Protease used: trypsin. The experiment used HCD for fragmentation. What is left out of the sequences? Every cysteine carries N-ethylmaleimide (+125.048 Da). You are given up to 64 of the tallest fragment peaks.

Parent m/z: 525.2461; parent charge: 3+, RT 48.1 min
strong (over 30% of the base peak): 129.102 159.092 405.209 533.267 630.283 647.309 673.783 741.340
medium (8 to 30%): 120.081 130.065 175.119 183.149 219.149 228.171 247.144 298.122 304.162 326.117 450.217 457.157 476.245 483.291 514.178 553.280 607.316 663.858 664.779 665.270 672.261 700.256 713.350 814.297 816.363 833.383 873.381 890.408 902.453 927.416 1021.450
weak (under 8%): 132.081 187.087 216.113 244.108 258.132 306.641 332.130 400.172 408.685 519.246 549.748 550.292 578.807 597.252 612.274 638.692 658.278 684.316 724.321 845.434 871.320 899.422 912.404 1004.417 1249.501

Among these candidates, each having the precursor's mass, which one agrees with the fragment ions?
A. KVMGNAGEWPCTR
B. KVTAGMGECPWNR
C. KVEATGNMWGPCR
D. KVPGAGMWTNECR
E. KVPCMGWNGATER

E. Count of matched b and y ions: 3 for A, 3 for B, 3 for C, 4 for D and 17 for E.

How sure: firm
Fragment annotation:
175.119	y1
304.162	y2
405.209	y3
476.245	y4
533.267	y5
647.309	y6
833.383	y7
890.408	y8
1021.450	y9
1249.501	y10
673.783	y11++
228.171	b2
553.280	b4
684.316	b5
741.340	b6
927.416	b7
549.748	b9++
258.132	y5-H2O++
630.283	y6-NH3
816.363	y7-NH3
408.685	y7-NH3++
873.381	y8-NH3
1004.417	y9-NH3
664.779	y11-H2O++
665.270	y11-NH3++
724.321	b6-NH3
713.350	a6
899.422	a7
519.246	precursor-H2O+++
216.113	internal GW-CO
244.108	internal GW
298.122	internal PC-CO
326.117	internal PC
457.157	internal PCM
514.178	internal PCMG
700.256	internal PCMGW
814.297	internal PCMGWN
159.092	immonium W